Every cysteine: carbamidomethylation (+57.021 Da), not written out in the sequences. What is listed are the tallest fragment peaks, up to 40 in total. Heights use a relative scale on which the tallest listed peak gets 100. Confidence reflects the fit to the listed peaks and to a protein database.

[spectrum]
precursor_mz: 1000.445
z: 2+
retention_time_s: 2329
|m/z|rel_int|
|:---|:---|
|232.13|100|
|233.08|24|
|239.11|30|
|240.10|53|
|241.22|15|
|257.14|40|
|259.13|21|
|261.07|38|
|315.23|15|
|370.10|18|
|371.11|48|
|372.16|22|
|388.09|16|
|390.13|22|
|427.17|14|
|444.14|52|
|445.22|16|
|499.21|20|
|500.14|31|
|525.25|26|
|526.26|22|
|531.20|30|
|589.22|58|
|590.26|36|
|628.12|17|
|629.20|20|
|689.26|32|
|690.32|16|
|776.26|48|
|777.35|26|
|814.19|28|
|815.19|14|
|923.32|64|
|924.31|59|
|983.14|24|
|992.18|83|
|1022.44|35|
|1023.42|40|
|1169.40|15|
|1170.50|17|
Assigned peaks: 232.13 y2 +GR; 444.14 y4 +PD; 531.20 y5 +S; 689.26 y7 +GT; 776.26 y8 +S; 923.32 y9 +F; 1022.44 y10 +V; 1169.40 y11 +F; 257.14 b2 +QQ; 388.09 b3 +M; 427.17 y4-NH3; 239.11 b2-H2O; 240.10 b2-NH3; 370.10 b3-H2O; 371.11 b3-NH3; 499.21 b4-H2O; 500.14 b4-NH3; 628.12 b5-H2O; 629.20 b5-NH3; 814.19 b7-NH3; 445.22 y4 iso1; 690.32 y7 iso1; 777.35 y8 iso1; 815.19 b7-NH3 iso1
ID: QQMEEQGFVFSGTSPDGR (prob. 99%)
Modifications: none | Calculated mass: 1998.8742 Da | Explained intensity: 60% | Bonds covered: 10 of 17 | Protein match: CTP synthase (pyrG, P13242) | Residues: 471-488 | Organism: Bacillus subtilis | Order taken from the database: E4-G7, G12-T13, P15-D16, G17-R18

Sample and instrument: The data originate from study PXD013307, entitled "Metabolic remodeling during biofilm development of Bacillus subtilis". The analysed material came from Bacillus subtilis subsp. subtilis NCIB 3610 = ATCC 6051 = DSM 10. Recorded for this sample: strain: NCIB 3610; material: pellicle biofilm cells; time: 32 h. The protease here was trypsin. For these spectra the fragmentation method was HCD. Low-resolution MS/MS; allow 0.5 m/z on fragment masses.